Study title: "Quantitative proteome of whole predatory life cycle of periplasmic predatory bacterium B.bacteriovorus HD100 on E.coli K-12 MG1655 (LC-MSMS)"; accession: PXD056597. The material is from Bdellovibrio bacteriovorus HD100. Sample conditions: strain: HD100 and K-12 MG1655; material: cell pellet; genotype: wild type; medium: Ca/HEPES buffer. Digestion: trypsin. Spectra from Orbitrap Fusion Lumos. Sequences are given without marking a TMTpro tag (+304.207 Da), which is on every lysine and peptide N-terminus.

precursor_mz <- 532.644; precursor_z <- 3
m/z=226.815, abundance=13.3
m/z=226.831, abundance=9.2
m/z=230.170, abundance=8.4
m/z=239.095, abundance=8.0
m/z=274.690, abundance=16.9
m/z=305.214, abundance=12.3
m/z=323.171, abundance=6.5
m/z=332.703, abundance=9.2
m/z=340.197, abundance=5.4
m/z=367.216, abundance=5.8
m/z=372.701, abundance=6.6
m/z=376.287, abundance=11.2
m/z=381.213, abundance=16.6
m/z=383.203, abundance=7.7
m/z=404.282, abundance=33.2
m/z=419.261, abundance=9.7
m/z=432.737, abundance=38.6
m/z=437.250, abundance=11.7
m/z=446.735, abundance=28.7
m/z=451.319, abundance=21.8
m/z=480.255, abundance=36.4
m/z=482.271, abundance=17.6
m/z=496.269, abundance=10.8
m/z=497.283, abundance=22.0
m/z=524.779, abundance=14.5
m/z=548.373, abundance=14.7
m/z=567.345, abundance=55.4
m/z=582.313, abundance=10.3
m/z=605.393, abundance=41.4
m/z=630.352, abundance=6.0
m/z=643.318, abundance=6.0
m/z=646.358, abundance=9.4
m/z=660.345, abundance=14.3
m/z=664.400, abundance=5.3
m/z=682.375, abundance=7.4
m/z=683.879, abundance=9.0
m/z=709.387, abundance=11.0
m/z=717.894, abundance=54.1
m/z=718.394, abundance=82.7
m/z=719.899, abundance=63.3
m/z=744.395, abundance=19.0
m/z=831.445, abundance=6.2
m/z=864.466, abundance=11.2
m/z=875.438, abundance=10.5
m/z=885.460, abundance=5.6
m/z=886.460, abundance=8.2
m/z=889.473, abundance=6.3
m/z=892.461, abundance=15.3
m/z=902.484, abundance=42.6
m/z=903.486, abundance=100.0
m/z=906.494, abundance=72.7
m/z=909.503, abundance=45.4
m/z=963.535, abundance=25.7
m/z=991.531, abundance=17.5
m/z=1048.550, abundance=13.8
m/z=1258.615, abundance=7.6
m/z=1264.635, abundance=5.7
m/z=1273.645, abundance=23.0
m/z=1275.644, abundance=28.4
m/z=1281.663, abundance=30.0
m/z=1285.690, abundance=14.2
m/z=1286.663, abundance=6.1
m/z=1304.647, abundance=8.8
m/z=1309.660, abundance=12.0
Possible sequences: {"RGENMVGPK": "almost certain"}
Modified residues: only the fixed ones | Source protein: Carbamoyl phosphate synthase small chain (carA, Q6MPJ7) | Position in protein: 165-173
Annotation:
- y3, 605.393
- b5^2+, 446.735
- a6, 963.535
- y1, 451.319
- b4-NH3, 744.395
- b6, 991.531
- y2^2+, 274.690
- b4^2+, 381.213
- b5, 892.461
- y2, 548.373
- b7^2+, 524.779
- b7, 1048.550
- intact tag, 305.214
- a5, 864.466
- b6^2+, 496.269
- b5-NH3, 875.438
- b4-NH3^2+, 372.701
- b3-NH3, 630.352